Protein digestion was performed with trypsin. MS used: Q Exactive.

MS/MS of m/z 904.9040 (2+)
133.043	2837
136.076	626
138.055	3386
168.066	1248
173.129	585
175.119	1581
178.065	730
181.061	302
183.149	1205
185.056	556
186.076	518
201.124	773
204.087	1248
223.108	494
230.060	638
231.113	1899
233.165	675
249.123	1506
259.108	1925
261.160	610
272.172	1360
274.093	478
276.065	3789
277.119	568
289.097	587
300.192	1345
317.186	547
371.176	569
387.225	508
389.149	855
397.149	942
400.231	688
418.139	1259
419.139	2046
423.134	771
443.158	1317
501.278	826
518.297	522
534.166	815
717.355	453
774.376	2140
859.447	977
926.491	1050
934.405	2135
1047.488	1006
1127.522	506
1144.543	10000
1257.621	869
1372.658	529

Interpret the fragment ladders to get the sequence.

Converting the precursor at m/z 904.9040 (2+) to neutral mass gives 1807.793 Da.

y ions read from the C-terminal end; the starting point is water plus a proton (19.018):
y1 175.119: +156.101 = R
y2 272.172: +97.053 = P
y3 400.231: +128.059 = Q
y4 501.278: +101.047 = T
y6 717.355: +216.077 = a gap that fits D + T, or E + S (order open)
y7 774.376: +57.021 = G
y8 934.405: +160.029 = C(+57.02)
y9 1047.488: +113.083 = L/I
y10 1144.543: +97.055 = P
y11 1257.621: +113.078 = L/I
y12 1372.658: +115.037 = D
Taking the last y ion from MH+ leaves 436.14 = an unresolved gap

Result: [gap 436.14]DLPLC(cam)G[gap 216.077]TQPR, incomplete where a mass is shown. L = Leu or Ile.

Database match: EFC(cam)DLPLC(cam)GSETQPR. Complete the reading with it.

- EFC(cam): calculated 436.142, observed 436.14
- SE: calculated 216.075, observed 216.077
The whole peptide comes to 1807.787 Da, against 1807.793 measured.

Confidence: 0.99
Peak identities: [(175.119, "y1"), (272.172, "y2"), (400.231, "y3"), (501.278, "y4"), (717.355, "y6"), (774.376, "y7"), (934.405, "y8"), (1047.488, "y9"), (1144.543, "y10"), (1257.621, "y11"), (1372.658, "y12"), (277.119, "b2"), (1127.522, "y10-NH3"), (259.108, "b2-H2O"), (419.139, "b3-H2O"), (534.166, "b4-H2O"), (249.123, "a2"), (276.065, "int. C(cam)D"), (371.176, "int. PLC(cam)"), (389.149, "int. C(cam)DL"), (423.134, "int. FC(cam)D"), (133.043, "imm. C(cam)")]